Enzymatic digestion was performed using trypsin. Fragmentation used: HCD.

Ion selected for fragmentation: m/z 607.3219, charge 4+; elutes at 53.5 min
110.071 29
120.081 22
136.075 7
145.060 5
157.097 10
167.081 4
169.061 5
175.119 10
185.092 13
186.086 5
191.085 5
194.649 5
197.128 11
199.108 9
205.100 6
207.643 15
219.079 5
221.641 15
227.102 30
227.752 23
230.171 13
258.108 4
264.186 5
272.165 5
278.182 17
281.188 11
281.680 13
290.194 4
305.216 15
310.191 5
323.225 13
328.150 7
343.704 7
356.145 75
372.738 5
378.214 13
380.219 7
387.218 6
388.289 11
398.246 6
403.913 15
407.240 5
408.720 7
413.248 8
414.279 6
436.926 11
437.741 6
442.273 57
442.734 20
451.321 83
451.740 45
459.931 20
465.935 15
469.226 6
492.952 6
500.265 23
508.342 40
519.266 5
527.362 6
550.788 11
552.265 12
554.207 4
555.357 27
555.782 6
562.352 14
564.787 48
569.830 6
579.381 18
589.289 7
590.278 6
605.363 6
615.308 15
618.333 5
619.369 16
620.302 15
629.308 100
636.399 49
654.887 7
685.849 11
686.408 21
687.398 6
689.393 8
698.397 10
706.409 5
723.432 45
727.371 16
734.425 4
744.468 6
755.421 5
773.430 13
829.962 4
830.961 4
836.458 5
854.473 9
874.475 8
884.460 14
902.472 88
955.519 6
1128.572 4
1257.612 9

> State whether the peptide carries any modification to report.
Reportable modification: yes; a TMTpro tag on the N-terminus and a TMTpro tag on K16.

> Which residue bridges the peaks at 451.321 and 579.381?
Here the gap is 128.060, a match for glutamine (Q) with its residue mass of 128.059.

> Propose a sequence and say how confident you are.
  (+304.21)-HIMSEPEEITTMSGQK(+304.21) (confident, 99%)

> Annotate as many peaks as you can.
m/z 629.308: b8++
m/z 902.472: b5
m/z 451.321: y1
m/z 356.145: internal EPE
m/z 442.273: b1
m/z 636.399: y3
m/z 564.787: b7++
m/z 451.740: b5++
m/z 723.432: y4
m/z 227.102: internal EP
m/z 110.071: imm(H)
m/z 555.357: b2
m/z 500.265: b6++
m/z 442.734: b5-H2O++
m/z 579.381: y2
m/z 278.182: b2++
m/z 727.371: b10-H2O++
m/z 619.369: y3-NH3
m/z 620.302: b8-H2O++
m/z 221.641: b1++
m/z 305.216: cleaved tag
m/z 562.352: y2-NH3
m/z 884.460: b5-H2O
m/z 378.214: b4-H2O++
m/z 773.430: b4
m/z 281.680: y2-NH3++
m/z 685.849: b9++
m/z 199.108: internal EP-CO
m/z 854.473: y5
m/z 1257.612: b8
m/z 874.475: a5
m/z 343.704: b3++
m/z 387.218: b4++
m/z 555.782: b7-H2O++
m/z 955.519: y6
m/z 414.279: a1
m/z 469.226: internal PEEI
m/z 527.362: a2
m/z 191.085: internal MS-CO
m/z 755.421: b4-H2O
m/z 145.060: internal SG
m/z 310.191: y3-NH3++
m/z 186.086: internal GQ
m/z 219.079: internal MS
m/z 706.409: y4-NH3
m/z 836.458: y5-H2O
m/z 1128.572: b7
m/z 290.194: y2++

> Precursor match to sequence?
m/z (calc) = 607.3192; error = +4.4 ppm.

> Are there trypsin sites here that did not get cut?
Missed cleavages: none.

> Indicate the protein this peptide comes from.
Cleavage and polyadenylation specificity factor subunit 3 (CPSF3, Q9UKF6), residues 366 to 381.